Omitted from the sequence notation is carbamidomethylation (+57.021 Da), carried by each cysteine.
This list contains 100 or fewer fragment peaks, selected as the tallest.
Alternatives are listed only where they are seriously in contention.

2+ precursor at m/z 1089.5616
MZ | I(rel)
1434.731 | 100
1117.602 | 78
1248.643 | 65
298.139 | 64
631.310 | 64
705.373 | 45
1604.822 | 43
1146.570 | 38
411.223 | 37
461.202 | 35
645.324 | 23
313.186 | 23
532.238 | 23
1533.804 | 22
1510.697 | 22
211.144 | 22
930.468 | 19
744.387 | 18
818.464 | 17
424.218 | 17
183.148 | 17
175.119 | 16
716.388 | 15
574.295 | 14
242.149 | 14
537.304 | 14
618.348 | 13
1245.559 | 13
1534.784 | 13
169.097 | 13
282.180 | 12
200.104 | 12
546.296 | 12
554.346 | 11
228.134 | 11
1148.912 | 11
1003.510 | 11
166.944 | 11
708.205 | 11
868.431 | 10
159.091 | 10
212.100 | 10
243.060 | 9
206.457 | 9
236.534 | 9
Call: LPAEYAVWMGEILSTEQIK (99%)
PTMs: none | Molecular formula: C100H156N22O30S | Calculated monoisotopic mass: 2177.1078 Da | Precursor mass error: +0.4 ppm | Share of listed intensity explained: 71% | Cleavages seen: 11 of 18 | Order taken from the database: L1-P2, G10-I12, T15-K19
Marked peaks:
159.091 → imm(W)
169.097 → int(PA)
183.148 → a2+
211.144 → b2+
242.149 → int(QI)
282.180 → b3+
298.139 → int(PAE)
411.223 → b4+
461.202 → int(PAEY)
532.238 → int(PAEYA)
574.295 → b5+
618.348 → y5+
631.310 → int(PAEYAV)
645.324 → b6+
705.373 → y6+
744.387 → b7+
818.464 → y7+
930.468 → b8+
1117.602 → y10+
1248.643 → y11+
1434.731 → y12+
1533.804 → y13+
1604.822 → y14+

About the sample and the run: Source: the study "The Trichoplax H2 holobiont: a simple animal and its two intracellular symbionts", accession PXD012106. Sampled organism(s): Trichoplax sp. H2. Sample conditions: material: whole animals. The proteins underwent trypsin digestion. Precursors were fragmented using HCD; instrument: Q Exactive.